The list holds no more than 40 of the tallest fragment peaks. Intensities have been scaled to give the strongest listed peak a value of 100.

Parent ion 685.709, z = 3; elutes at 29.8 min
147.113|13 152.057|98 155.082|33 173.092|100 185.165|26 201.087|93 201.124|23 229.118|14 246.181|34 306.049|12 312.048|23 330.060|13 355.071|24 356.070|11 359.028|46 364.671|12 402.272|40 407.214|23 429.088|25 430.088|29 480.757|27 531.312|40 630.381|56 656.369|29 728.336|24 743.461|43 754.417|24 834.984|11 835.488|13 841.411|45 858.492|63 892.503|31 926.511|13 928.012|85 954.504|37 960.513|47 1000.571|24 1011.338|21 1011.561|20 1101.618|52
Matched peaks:
* 147.113 = y1
* 173.092 = a2
* 201.087 = b2
* 201.124 = int DL-CO
* 229.118 = int DL
* 246.181 = y2
* 364.671 = b7++
* 402.272 = y4
* 531.312 = y5
* 630.381 = y6
* 728.336 = b7
* 743.461 = y7
* 834.984 = y16++
* 835.488 = y16++ 13C
* 841.411 = b8
* 858.492 = y8
* 892.503 = y17++
* 926.511 = a9
* 928.012 = y18++
* 954.504 = b9
* 1000.571 = y10
* 1101.618 = y11
Peptide: AEADANRLITAADLVEGVVK
Confidence: very high, 99%
Mods: none
Molecular formula: C88H151N25O31
Calculated mass: 2054.1008 Da
Matched intensity: 62%
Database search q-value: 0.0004
Source protein: Tyrosine--tRNA ligase (tyrS, B8GWL9)
Residues: 386-405
Taxon: Caulobacter vibrioides
Precursor neutral mass: 2054.105 Da

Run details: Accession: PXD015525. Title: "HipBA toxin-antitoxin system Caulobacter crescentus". Derived from Caulobacter vibrioides NA1000. Cells lysed by pressure disruption, TCA/acetone protein precipitation, Lys-C/trypsin digestion, SCX fractionation, Fe-IMAC phosphopeptide enrichment; nano-LC C18 reversed phase, Q Exactive data-dependent MS/MS, positive mode. Sample details: strain: NA1000; material: cells; genotype: wild type; time: exponential phase; medium: PYE; extract: SCX fraction, IMAC phosphopeptide enrichment. For digestion, trypsin was used. Setup: Q Exactive, HCD.